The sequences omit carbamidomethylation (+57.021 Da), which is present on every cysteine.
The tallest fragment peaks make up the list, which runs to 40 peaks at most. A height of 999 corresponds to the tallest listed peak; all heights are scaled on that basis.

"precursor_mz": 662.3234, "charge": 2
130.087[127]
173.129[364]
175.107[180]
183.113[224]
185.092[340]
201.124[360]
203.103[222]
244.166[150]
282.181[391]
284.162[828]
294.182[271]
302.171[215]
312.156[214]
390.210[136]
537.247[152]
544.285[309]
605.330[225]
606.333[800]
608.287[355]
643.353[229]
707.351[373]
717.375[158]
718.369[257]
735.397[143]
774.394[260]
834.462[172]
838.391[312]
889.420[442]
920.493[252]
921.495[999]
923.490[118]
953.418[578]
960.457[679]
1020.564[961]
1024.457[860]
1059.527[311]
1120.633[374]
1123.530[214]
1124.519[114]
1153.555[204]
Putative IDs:
* VTVADMVAM[Oxidation]GTGR 99%
Formula: C53H94N16O19S2
Theoretical neutral mass: 1322.6323 Da
Error: -0.0 ppm
Bond coverage: 8 of 12
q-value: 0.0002
Protein match: Interferon-inducible double-stranded RNA-dependent protein kinase activator A homolog isoform X2 (LOC113498572, A0A7E5W1N8)
Stretches of unproven order: V1-T2, G10-R13
Fragment assignments: {"y4": 390.210, "y5": 537.247, "y6": 608.287, "y7": 707.351, "y8": 838.391, "y9": 953.418, "y10": 1024.457, "y11": 1123.530, "b2": 201.124, "y6-CH4SO": 544.285, "y7-CH4SO": 643.353, "y8-CH4SO": 774.394, "y9-CH4SO": 889.420, "y10-CH4SO": 960.457, "y11-CH4SO": 1059.527, "b2-H2O": 183.113, "b3-H2O": 282.181, "a2": 173.129}

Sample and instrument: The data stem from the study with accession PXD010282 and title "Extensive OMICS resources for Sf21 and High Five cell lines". Species in the dataset: Spodoptera frugiperda and Trichoplusia ni. Experimental condition: strain: High Five; material: cells; extract: tryptic peptides, high pH reversed-phase prefractionated; method: MaxQuant Andromeda peak list, HCD FTMS. Protein cleavage by trypsin. Multiply charged fragments may be listed at their singly charged m/z, since the data were charge-deconvoluted.